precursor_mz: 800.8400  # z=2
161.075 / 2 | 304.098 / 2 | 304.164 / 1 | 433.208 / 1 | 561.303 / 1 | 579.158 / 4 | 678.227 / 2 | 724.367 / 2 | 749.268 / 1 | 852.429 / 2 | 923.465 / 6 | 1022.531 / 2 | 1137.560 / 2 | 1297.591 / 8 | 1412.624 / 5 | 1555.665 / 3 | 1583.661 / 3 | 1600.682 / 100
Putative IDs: {"(+57.02)-MDC(+57.02)DVAQYKEER": "tentative, 50%", "M(+57.02)DC(+57.02)DVAQYKEER": "speculative, 35%"}
The peaks do not settle the modification site.
Source protein: Elongation factor 1 alpha-like protein (C1K9U9)
Precursor neutral mass: 1599.665 Da
Labelled peaks under the best match:
161.075  a1
304.098  b2
304.164  y2
433.208  y3
561.303  y4
579.158  b4
678.227  b5
724.367  y5
749.268  b6
852.429  y6
923.465  y7
1022.531  y8
1137.560  y9
1297.591  y10
1412.624  y11
1600.682  precursor

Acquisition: The sample was sourced from Diplonema papillatum. The study examines the composition of the mitochondrial pyruvate dehydrogenase complex in the marine diplonemid Paradiplonema papillatum, where the usual E1 subunit is replaced by a prokaryote-derived aceE protein. Whole cells, cytosol and purified mitochondria were each analysed label-free in four biological replicates with two technical replicates, to assess protein abundance and mitochondrial enrichment. Sample conditions: strain: ATCC 50162; material: cells; medium: ocean salt medium with 1% horse serum and 0.04% yeast extract; time: late exponential phase. Enzymatic digestion was performed using trypsin. MS used: LTQ Orbitrap Elite. Fragments with a clear isotope pattern were recalculated as singly charged ions.